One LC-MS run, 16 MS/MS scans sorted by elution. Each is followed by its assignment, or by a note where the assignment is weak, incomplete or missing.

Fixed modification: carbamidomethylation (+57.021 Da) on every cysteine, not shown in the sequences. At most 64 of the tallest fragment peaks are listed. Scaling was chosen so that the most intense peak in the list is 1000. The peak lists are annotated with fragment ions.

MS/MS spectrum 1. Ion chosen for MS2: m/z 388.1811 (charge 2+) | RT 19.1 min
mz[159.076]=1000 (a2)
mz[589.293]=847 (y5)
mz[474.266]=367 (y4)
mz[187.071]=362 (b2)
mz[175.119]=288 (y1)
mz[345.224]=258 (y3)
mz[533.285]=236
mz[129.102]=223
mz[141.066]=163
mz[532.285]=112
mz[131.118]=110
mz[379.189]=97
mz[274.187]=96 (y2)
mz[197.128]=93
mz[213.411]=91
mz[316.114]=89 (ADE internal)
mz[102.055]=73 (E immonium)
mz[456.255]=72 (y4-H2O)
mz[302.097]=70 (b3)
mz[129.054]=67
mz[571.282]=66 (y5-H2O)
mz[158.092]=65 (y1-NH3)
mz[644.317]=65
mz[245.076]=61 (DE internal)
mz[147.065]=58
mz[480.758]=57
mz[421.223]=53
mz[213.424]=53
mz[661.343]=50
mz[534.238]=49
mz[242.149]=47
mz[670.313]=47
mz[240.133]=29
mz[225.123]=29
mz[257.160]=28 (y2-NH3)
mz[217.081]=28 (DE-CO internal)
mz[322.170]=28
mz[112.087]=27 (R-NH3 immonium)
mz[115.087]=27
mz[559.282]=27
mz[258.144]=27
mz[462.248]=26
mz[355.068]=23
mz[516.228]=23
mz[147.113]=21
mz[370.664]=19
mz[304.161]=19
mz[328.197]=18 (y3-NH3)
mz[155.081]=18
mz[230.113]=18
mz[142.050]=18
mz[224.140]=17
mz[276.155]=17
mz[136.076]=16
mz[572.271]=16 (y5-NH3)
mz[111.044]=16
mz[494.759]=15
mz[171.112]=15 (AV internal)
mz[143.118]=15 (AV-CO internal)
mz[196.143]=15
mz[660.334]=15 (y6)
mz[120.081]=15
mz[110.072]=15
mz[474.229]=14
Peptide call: DADEAVR
Confidence: 98%
Also possible: none found

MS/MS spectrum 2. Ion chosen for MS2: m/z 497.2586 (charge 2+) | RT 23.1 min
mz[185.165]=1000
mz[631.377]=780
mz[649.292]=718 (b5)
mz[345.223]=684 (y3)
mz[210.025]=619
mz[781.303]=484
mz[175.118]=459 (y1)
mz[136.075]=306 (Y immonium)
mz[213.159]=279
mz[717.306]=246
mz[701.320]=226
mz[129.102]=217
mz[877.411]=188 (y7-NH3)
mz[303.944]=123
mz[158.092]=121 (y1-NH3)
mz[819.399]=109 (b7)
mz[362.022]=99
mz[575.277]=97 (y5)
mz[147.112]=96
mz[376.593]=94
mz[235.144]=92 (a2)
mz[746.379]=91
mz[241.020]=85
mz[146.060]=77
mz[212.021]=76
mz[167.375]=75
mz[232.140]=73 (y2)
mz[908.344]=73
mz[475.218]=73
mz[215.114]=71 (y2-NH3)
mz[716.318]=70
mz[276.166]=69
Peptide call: VYRDDIGR
Confidence: 80%
Also possible: none found

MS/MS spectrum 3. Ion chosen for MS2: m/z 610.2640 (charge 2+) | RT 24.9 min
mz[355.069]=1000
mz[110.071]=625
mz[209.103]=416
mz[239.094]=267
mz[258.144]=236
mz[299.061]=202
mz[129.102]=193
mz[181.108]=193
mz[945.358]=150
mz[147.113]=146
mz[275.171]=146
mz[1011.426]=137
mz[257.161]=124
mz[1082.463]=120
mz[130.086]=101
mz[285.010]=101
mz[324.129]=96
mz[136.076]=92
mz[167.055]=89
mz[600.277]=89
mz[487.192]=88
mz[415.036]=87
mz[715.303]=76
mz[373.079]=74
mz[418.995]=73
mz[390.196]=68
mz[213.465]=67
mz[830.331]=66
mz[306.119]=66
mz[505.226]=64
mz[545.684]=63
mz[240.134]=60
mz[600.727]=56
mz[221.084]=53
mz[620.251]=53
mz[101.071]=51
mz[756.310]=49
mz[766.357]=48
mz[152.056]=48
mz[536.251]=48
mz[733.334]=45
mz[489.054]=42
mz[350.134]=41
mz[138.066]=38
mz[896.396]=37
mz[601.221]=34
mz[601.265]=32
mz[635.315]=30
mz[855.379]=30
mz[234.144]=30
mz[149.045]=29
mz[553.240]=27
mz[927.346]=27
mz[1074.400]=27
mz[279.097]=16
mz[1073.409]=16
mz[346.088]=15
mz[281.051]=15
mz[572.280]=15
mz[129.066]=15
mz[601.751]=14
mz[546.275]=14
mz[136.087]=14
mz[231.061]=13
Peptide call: no peptide assigned

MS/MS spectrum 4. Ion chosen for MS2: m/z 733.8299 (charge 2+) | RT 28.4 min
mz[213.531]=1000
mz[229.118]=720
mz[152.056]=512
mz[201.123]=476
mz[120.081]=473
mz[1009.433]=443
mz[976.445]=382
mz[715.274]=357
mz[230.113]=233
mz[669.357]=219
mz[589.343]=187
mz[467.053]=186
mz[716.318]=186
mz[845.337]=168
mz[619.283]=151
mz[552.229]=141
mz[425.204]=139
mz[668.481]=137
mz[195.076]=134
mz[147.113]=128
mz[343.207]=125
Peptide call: none found

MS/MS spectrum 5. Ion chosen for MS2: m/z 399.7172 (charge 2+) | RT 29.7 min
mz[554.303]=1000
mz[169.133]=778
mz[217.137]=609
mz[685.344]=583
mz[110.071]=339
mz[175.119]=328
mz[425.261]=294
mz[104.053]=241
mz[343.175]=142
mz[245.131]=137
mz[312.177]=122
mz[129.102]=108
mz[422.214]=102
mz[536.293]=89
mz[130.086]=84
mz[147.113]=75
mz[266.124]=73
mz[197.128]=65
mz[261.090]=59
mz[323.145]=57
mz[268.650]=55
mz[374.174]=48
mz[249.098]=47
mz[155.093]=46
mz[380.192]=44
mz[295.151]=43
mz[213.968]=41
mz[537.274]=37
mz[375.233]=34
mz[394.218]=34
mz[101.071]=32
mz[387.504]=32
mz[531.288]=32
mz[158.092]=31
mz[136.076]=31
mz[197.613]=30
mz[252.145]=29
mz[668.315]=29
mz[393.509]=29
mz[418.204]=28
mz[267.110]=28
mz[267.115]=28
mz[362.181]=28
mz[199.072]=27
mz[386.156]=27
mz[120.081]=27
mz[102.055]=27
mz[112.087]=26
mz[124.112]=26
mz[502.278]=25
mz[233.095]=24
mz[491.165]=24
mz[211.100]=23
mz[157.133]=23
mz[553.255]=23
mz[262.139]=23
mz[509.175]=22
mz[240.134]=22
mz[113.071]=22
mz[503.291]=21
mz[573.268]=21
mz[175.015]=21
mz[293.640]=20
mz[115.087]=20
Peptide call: no reliable match

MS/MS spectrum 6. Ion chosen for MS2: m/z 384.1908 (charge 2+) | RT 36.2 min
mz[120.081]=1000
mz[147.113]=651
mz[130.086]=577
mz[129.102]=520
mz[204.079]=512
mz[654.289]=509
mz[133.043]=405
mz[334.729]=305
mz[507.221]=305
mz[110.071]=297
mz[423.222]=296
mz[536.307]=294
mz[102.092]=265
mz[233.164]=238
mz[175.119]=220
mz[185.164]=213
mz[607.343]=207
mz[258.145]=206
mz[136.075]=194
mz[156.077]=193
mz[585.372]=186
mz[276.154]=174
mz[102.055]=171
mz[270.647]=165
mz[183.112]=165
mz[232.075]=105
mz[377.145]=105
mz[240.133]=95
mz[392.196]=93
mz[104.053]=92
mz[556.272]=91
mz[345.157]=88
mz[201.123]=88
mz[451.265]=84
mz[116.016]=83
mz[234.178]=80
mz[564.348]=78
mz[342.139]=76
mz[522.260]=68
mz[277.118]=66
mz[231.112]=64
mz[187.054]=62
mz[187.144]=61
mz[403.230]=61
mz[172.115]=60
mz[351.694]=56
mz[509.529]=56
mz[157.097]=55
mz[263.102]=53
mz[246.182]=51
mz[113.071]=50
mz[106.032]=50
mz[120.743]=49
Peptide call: unknown

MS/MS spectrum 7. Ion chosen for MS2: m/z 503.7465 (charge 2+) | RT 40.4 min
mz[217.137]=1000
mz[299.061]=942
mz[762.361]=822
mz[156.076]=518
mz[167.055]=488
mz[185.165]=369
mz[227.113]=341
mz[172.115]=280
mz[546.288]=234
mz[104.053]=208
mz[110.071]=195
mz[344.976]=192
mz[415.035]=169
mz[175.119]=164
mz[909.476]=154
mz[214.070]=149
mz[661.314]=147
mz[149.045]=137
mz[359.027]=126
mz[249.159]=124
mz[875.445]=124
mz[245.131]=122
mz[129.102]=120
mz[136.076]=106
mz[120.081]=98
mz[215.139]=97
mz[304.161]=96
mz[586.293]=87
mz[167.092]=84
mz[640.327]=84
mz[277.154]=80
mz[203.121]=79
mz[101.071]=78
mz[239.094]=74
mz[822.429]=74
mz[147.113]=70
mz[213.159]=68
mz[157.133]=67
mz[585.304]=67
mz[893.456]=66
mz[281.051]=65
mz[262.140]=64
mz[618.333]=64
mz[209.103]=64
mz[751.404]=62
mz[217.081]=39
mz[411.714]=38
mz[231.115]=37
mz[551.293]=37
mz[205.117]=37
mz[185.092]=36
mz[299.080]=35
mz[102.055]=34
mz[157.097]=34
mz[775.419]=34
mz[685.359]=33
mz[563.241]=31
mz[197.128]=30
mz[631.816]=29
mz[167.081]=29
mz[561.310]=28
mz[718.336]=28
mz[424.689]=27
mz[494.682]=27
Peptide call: unknown

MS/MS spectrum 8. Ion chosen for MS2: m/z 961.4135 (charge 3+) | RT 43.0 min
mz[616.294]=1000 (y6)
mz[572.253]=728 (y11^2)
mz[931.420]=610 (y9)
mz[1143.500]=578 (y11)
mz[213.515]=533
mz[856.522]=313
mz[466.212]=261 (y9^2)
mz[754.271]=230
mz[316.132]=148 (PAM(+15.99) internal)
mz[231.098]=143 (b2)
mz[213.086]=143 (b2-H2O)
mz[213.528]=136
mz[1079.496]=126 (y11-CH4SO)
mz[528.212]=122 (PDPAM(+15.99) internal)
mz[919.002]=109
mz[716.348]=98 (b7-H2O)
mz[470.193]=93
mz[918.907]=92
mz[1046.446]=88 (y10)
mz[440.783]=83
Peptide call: TESTTTLDSETTSDVGNPDPAM(+15.99)PGGEEK
Confidence: 60%
Also possible: none found

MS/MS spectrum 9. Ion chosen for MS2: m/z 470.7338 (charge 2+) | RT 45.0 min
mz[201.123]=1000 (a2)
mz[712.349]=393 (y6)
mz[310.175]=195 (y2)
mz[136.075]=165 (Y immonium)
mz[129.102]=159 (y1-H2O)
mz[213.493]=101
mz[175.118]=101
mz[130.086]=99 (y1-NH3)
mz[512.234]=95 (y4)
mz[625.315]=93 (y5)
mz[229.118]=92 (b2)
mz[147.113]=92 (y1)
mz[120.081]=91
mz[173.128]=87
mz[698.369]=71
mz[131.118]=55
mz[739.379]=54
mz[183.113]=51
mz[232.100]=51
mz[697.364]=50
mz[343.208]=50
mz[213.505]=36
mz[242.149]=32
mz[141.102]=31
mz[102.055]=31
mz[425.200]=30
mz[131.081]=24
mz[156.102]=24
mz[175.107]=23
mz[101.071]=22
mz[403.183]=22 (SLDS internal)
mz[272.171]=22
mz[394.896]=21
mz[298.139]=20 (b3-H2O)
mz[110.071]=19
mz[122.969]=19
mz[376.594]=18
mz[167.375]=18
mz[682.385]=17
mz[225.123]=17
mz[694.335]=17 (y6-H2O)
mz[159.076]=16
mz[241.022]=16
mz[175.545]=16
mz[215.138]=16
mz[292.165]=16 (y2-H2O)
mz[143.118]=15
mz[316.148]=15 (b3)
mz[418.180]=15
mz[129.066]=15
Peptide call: DISLDSYK
Confidence: 98%
Also possible: none found

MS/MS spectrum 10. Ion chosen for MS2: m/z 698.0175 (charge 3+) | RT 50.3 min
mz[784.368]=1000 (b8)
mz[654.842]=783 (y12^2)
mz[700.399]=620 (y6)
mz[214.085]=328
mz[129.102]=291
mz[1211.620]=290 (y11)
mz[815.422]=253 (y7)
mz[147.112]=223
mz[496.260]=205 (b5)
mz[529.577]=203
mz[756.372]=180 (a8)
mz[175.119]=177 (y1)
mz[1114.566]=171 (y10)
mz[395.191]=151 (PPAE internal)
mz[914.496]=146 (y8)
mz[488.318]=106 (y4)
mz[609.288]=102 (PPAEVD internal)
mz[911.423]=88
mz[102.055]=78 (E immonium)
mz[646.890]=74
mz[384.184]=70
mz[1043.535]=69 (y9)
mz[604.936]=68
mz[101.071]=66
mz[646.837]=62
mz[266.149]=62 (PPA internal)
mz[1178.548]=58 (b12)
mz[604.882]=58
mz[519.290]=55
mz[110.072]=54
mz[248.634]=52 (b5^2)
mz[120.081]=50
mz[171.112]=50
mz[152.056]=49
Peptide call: RGNPASSNPPAEVDPDTVLR
Confidence: 99%
Also possible: none found

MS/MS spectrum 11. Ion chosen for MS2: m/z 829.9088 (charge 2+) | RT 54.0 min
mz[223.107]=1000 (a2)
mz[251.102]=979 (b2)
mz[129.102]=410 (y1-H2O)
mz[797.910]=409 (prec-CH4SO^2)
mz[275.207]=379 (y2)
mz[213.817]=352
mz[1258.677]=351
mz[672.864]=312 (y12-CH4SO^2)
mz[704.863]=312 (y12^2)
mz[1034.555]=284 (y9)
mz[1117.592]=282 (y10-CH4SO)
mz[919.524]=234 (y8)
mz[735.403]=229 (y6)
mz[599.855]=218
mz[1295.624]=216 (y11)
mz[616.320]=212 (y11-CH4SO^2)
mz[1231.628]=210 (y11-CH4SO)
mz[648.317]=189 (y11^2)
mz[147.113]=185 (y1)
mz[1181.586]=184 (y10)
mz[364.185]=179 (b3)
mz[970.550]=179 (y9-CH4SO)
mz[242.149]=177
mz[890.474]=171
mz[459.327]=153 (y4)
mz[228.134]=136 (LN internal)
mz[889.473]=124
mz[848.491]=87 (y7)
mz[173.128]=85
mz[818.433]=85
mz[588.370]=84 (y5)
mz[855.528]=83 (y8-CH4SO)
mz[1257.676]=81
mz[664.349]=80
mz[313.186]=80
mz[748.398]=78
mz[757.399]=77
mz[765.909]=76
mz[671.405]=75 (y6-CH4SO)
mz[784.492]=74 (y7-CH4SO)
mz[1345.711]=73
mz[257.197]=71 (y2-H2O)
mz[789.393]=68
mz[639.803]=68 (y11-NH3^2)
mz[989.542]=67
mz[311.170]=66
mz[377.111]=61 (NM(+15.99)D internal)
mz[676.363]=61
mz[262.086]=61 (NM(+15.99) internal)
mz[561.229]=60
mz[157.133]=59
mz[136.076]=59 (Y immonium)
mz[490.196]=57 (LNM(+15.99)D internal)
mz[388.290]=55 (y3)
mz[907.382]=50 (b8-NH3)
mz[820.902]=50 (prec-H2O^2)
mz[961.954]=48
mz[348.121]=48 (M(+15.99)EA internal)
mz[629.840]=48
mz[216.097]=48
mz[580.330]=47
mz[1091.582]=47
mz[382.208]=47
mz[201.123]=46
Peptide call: SYLNM(+15.99)DAIM(+15.99)EAIKK
Confidence: 99%
Also possible: none found
Probably co-isolated: LAGASPATVAAAAAVGSGSK (2+, m/z 828.95): b3 242.149, b4 313.186, y8 676.363, y10 818.433, y11 889.473, y15 1257.676

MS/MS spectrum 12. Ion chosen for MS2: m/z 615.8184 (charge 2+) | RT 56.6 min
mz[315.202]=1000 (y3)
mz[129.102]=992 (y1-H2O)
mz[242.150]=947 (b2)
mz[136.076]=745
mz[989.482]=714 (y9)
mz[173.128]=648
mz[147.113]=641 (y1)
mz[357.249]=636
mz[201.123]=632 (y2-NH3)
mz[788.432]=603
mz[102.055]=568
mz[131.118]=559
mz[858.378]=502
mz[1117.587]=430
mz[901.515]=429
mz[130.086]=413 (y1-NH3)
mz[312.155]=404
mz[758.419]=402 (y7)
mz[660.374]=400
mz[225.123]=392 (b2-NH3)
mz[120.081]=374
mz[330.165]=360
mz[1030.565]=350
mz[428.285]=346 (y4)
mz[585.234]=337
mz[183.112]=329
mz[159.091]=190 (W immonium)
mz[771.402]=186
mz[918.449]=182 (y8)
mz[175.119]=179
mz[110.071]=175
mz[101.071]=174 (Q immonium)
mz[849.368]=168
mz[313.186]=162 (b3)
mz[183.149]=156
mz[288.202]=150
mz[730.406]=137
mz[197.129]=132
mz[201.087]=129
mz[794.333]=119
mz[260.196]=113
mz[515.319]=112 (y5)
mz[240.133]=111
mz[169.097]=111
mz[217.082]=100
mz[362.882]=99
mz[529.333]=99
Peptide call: LQACGWSLPAK
Confidence: 99%
Also possible: none found
Probably co-isolated: ISEIQMTAPLK (2+, m/z 615.84): y2 260.196, b3 330.165, y3 357.249, y5 529.333, y6 660.374, y7 788.432, y8 901.515, y9 1030.565, y10 1117.587

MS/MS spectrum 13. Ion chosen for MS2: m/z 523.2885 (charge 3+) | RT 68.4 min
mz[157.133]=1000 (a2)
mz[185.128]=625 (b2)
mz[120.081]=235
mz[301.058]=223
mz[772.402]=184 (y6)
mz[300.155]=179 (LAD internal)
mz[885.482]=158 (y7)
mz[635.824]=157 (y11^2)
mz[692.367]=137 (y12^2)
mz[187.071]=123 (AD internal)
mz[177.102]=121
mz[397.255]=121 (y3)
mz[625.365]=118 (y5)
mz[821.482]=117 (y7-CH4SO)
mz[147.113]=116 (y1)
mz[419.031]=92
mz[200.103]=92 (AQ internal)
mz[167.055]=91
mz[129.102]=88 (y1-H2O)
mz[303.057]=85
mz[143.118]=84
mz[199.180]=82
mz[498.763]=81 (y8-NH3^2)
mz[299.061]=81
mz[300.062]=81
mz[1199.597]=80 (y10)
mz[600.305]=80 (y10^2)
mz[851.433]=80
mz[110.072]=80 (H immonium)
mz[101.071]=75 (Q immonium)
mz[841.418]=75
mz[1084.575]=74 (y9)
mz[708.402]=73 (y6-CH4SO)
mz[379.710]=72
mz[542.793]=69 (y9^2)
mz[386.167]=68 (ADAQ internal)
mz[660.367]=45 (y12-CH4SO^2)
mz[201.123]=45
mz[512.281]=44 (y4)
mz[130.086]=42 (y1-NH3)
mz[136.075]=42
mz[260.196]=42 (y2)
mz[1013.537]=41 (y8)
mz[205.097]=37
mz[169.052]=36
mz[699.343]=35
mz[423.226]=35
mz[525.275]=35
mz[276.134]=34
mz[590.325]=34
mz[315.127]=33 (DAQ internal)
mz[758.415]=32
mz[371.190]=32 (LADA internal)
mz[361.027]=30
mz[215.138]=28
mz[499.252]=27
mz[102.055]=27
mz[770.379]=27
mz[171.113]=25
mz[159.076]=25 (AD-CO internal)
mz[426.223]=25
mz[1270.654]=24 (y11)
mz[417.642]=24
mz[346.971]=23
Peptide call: ALLADAQIM(+15.99)LDHLK
Confidence: 99%
Also possible: none found

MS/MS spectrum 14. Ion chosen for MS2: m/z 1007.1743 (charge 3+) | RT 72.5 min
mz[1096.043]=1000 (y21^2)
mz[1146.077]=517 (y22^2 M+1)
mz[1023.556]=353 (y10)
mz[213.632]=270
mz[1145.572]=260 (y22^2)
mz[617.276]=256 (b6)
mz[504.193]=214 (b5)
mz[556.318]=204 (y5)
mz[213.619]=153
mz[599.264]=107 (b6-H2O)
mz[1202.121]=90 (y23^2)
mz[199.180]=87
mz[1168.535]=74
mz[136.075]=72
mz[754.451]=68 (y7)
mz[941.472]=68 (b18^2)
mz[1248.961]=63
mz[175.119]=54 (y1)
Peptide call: SSEEALIVPPDAVAVDCKDPGDVVPVGQR
Confidence: 90%
Also possible: none found

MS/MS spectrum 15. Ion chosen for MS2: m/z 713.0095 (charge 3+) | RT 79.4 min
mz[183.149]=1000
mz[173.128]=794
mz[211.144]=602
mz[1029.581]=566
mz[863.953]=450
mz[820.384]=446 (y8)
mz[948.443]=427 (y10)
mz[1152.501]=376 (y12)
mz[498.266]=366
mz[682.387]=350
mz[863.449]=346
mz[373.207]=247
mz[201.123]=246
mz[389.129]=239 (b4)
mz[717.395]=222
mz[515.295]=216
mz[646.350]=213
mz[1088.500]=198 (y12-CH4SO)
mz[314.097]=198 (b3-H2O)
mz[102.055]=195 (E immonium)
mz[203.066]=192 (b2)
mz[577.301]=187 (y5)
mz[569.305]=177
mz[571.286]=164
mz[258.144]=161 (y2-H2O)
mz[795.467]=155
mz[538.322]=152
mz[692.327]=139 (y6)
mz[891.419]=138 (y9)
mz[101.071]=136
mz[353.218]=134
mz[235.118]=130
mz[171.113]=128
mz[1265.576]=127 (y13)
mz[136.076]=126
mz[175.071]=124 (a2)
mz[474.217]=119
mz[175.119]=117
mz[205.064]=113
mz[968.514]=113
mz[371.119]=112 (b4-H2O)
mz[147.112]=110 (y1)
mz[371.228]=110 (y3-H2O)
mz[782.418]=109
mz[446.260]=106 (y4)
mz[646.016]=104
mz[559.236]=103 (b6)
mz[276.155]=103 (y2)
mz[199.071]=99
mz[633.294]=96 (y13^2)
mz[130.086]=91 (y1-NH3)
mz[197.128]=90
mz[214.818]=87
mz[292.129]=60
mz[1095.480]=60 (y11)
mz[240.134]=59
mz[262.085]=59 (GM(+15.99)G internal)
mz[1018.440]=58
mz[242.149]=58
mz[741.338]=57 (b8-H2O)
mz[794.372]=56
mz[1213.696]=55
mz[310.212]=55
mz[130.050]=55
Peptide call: DSEGLGISIIGM(+15.99)GAGADMGLEK
Confidence: 99%
Also possible: none found

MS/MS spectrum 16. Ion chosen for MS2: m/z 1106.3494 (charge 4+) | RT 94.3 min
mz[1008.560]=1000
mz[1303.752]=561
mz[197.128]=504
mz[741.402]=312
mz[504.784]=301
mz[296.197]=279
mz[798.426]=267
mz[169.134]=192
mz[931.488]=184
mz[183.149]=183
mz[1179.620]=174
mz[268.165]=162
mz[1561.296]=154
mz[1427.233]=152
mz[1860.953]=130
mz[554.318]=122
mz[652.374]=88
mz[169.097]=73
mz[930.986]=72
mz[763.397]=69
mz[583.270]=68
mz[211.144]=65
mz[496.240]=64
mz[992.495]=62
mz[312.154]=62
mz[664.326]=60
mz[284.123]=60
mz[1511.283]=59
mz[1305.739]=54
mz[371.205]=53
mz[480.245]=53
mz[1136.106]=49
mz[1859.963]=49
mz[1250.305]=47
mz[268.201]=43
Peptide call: unassigned

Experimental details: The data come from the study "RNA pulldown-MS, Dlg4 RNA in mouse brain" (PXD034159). This sample is of Mus musculus origin. Sample details: material: brain lysate; extract: RNA pulldown eluate (biotin elution). Protease used: trypsin. Recorded on Q Exactive HF.